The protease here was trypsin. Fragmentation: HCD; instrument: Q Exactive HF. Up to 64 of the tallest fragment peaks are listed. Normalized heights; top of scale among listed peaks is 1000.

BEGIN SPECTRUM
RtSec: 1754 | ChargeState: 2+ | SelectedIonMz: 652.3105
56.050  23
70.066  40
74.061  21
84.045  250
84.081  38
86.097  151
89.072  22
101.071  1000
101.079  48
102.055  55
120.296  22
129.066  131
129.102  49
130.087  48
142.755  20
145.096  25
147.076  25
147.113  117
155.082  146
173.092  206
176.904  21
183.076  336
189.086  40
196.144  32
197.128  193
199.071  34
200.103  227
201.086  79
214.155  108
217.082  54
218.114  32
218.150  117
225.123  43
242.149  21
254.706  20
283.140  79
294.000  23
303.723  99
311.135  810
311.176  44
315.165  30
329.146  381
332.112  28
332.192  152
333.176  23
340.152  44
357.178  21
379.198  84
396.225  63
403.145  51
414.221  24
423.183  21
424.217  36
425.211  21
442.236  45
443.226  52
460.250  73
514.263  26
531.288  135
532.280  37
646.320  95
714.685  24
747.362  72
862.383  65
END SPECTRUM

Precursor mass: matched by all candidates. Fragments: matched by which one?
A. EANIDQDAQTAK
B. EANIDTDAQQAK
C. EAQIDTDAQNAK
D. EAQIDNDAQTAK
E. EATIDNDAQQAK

C fits best. In terms of matched b and y ions, the counts are 3 for A, 3 for B, 10 for C, 7 for D and 3 for E.

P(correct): 99%
Annotated peaks: 101.07 [immonium Q], 311.14 [b3-H2O], 329.15 [b3], 183.08 [b2-H2O], 84.05 [immonium E-H2O], 200.10 [int. AQ], 173.09 [a2], 332.19 [y3], 86.10 [immonium L/I], 531.29 [y5], 218.15 [y2], 147.11 [y1], 214.16 [int. QI-CO], 646.32 [y6], 201.09 [b2], 460.25 [y4], 747.36 [y7], 862.38 [y8], 102.06 [a1], 217.08 [int. DT], 443.23 [y4-NH3], 403.15 [int. DTDA], 129.10 [y1-H2O], 130.09 [y1-NH3], 189.09 [int. DT-CO], 84.08 [immonium K-NH3], 424.22 [b4-H2O], 199.07 [int. DT-H2O], 315.17 [y3-NH3], 514.26 [y5-NH3], 357.18 [int. QID], 242.15 [int. QI], 74.06 [immonium T], 423.18 [y8-NH3^2]